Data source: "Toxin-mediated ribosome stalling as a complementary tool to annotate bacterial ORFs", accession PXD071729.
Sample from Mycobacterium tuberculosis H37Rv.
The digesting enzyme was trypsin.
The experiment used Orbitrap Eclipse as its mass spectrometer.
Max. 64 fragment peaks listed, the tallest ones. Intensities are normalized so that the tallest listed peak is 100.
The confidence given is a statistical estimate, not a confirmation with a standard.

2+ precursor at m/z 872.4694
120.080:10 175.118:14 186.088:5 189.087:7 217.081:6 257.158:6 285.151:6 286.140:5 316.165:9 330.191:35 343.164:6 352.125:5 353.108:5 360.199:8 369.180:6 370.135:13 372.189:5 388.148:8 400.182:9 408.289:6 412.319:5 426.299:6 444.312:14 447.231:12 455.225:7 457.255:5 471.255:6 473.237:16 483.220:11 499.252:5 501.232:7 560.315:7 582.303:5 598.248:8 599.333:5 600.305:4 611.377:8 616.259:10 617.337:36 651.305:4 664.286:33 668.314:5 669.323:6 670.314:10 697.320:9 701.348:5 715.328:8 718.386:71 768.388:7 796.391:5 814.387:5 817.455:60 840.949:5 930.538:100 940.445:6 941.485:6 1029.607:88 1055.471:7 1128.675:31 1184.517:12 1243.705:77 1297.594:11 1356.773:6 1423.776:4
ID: SEGGGIDVVLVTGLSGAGR
ID confidence: very strong
Modified residues: none
Molecular formula: C73H126N22O27
Calculated mass: 1742.9163 Da
Error: +4.6 ppm
Matched intensity: 69%
Backbone bonds with an ion: 13 of 18
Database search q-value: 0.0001
Protein match: Nucleotide-binding protein Rv1421 (Rv1421, P9WFQ3)
Position in protein: 12-30
Species: Mycobacterium tuberculosis
Stretches of unproven order: S1-E2, G16-G18
Explained peaks:
175.118	y1
186.088	int. GAG
189.087	a2
217.081	b2
286.140	int. GID
343.164	int. GGID
360.199	y4
370.135	b5-H2O
388.148	b5
447.231	y5
457.255	y10-NH3^2+
473.237	a6
483.220	b6-H2O
501.232	b6
560.315	y6
598.248	b7-H2O
600.305	y7-NH3
616.259	b7
617.337	y7
697.320	b8-H2O
715.328	b8
718.386	y8
796.391	b9-H2O
814.387	b9
817.455	y9
930.538	y10
1029.607	y11
1128.675	y12
1243.705	y13